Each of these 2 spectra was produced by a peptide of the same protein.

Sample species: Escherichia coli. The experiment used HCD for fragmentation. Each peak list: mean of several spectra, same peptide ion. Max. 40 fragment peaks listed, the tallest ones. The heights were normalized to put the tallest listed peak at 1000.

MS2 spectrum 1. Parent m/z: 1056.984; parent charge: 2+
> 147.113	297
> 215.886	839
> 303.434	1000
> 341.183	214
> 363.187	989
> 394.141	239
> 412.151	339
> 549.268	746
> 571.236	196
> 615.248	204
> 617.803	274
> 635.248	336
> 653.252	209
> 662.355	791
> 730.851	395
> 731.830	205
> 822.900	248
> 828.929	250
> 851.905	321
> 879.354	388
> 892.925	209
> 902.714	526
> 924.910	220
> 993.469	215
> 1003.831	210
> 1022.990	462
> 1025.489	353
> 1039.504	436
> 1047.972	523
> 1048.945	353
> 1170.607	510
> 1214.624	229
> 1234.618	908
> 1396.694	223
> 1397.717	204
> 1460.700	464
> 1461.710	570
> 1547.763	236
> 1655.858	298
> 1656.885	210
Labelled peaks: y1 +K 147.113, y3 +SE 363.187, y4 +W 549.268, y5 +L 662.355, y10 1234.618, y10^2+ 617.803, y12 +PE 1460.700, y12^2+ 730.851, y13 +S 1547.763, y14^2+ +P 822.900, y16^2+ +M[Oxidation]G 924.910, b3 +YTM[Oxidation] 412.151, b6 +GPS 653.252, b8 +PE 879.354, y10-64 1170.607, y12-64 1396.694, y16-64^2+ 892.925, b3-18 394.141, b6-18 635.248, parent-18^2+ 1047.972, y12-64 isotope 1397.717, y12 isotope 1461.710
ID: YTM[Oxidation]GPSPEPNM[Oxidation]TILWSEK [0.99]

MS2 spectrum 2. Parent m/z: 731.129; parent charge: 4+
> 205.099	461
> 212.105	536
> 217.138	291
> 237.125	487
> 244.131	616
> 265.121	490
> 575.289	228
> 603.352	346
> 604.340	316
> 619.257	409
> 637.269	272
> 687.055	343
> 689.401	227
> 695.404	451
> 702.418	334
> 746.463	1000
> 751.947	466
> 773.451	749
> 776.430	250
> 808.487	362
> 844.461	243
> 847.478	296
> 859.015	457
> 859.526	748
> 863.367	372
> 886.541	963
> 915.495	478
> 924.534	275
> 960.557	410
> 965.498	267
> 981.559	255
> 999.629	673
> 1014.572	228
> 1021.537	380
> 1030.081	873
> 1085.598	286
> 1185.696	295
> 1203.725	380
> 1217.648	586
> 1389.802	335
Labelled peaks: y5^3+ 217.138, y6 +P 746.463, y10 1203.725, y11 +W 1389.802, y11^2+ 695.404, y12^2+ +L 751.947, y13^2+ +I 808.487, y14^2+ +T 859.015, y15^2+ +M 924.534, y16^2+ +N 981.559, y17^2+ +P 1030.081, y17^3+ 687.055, b2 +YT 265.121, b6 637.269, b8 +PE 863.367, y10-18 1185.696, y18-18^2+ 1085.598, b6-18 619.257, a2 237.125, int PN 212.105, y14^2+ isotope 859.526
ID: YTMGPSPEPNMTILWSEKLPLNFKK [0.99]

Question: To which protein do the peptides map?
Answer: Formate acetyltransferase 1 (pflB, P09373).

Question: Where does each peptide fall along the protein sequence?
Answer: YTMGPSPEPNMTILWSEK (362-379), YTMGPSPEPNMTILWSEKLPLNFKK (362-386).

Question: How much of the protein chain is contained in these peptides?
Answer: 3% of the sequence (25 out of 760 residues).